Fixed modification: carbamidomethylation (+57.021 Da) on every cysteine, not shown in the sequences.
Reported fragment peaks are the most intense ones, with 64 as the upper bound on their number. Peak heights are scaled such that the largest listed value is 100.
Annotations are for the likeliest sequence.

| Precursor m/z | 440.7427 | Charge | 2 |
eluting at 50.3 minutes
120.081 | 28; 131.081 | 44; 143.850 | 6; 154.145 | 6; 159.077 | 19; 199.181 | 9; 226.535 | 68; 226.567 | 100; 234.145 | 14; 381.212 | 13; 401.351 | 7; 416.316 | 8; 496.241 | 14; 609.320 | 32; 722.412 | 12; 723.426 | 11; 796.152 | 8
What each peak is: 234.145: y2 +SK, 381.212: y3 +F, 496.241: y4 +D, 609.320: y5 +I, 722.412: y6 +I, 159.077: b2 +SA, 131.081: a2, 120.081: imm. F
Best match: SAIIDFSK [99%]
Modified residues: none; Chemical formula: C40H65N9O13; Matched intensity: 44%; Cleavages seen: 5 of 7; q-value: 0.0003; From protein: pullulanase (Ferpe_1793, H9UEA3); Protein's organism: Fervidobacterium pennivorans; Observed mass: 879.471 Da

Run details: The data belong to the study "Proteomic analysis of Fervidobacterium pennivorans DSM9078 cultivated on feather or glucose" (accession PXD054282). The material is from Fervidobacterium pennivorans DSM 9078. The sample: strain: DSM 9078; genome: CP003260. The peptides come from proteins digested with trypsin. The instrument in this experiment was Orbitrap Exploris 480.